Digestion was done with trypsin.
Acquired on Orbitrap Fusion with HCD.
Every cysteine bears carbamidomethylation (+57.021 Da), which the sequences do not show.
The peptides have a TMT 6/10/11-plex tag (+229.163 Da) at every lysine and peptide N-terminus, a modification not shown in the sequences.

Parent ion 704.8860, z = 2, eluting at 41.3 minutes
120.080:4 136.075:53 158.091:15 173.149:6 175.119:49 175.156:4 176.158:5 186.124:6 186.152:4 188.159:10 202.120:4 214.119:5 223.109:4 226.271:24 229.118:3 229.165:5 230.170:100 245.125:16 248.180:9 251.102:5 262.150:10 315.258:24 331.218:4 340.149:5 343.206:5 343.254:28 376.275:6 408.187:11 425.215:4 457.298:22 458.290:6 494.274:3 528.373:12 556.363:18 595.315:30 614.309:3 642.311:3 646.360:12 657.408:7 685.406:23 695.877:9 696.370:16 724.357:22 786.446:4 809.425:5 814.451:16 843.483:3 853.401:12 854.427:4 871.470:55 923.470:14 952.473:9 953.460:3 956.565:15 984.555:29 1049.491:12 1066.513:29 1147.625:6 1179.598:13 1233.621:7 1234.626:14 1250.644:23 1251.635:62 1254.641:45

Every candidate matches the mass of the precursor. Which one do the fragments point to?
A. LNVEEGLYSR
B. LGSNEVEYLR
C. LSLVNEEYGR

Option A, LNVEEGLYSR. A count of matched b and y ions gives 16 for A, 3 for B and 3 for C.

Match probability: 0.99
Identified fragments: 175.119 y1 | 262.150 y2 | 425.215 y3 | 595.315 y5 | 724.357 y6 | 853.401 y7 | 952.473 y8 | 1066.513 y9 | 343.254 b1 | 457.298 b2 | 556.363 b3 | 685.406 b4 | 814.451 b5 | 871.470 b6 | 984.555 b7 | 1147.625 b8 | 158.091 y1-NH3 | 245.125 y2-NH3 | 408.187 y3-NH3 | 1049.491 y9-NH3 | 315.258 a1 | 528.373 a3 | 657.408 a4 | 956.565 a7 | 695.877 parent-H2O++ | 696.370 parent-NH3++ | 186.124 internal-NV-CO | 214.119 internal-NV | 223.109 internal-YS-CO | 229.118 internal-VE | 251.102 internal-YS | 136.075 imm. Y | 230.170 whole tag